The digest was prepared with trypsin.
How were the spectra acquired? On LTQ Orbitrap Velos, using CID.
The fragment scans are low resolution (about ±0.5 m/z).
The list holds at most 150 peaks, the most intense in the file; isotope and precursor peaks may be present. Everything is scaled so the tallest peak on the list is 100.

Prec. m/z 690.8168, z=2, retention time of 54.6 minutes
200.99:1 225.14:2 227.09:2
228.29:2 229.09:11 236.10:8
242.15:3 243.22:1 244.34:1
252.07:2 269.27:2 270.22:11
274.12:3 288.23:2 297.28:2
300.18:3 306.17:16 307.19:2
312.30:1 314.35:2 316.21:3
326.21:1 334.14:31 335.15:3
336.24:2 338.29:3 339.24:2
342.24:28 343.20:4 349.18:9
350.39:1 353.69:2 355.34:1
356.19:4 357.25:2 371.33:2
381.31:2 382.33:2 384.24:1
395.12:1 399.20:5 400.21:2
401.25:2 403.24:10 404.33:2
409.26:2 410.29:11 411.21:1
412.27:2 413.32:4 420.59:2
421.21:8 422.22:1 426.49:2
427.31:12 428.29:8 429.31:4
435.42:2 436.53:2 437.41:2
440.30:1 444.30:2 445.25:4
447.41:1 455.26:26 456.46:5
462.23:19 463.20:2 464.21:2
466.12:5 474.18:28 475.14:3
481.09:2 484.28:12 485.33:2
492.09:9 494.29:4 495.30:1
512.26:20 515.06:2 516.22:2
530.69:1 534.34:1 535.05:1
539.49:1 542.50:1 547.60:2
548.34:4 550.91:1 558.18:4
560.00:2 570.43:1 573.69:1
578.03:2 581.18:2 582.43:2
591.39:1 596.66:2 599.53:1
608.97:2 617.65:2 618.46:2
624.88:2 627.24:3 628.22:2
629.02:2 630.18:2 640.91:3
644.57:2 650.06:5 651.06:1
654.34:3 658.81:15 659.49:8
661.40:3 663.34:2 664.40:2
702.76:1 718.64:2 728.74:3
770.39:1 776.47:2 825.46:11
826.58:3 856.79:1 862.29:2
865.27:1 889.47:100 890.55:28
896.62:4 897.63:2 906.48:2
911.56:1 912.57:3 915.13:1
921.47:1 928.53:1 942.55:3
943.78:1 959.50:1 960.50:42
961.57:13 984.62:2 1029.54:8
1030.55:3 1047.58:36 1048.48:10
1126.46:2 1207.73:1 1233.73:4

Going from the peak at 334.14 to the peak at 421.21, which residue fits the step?
They sit 87.07 apart, and that matches serine (S) (residue mass 87.03).

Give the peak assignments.
548.34	y(4)
663.34	y(5) +D
889.47	y(7) +PE
445.25	y(7)++
960.50	y(8) +A
1047.58	y(9) +S
1233.73	y(10) +W
334.14	b(2) +M[Oxidation]W
421.21	b(3) +S
492.09	b(4) +A
270.22	y(2)-H2O
942.55	y(8)-H2O
1029.54	y(9)-H2O
316.21	b(2)-H2O
403.24	b(3)-H2O
474.18	b(4)-H2O
306.17	a(2)
404.33	b(3)-H2O M+1
422.22	b(3) M+1
475.14	b(4)-H2O M+1
890.55	y(7) M+1
961.57	y(8) M+1
1048.48	y(9) M+1

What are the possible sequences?
M[Oxidation]WSAPEDM[Oxidation]LLR
Confidence: very strong

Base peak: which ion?
m/z 889.47 is due to y(7), that is, the last 7 residues (PEDMLLR), charge 1+.

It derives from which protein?
IQ motif containing GTPase activating protein 2 (IQGAP2, A0A8D2A983), residues 656 to 666; the same sequence is also encoded elsewhere (other genes: 6).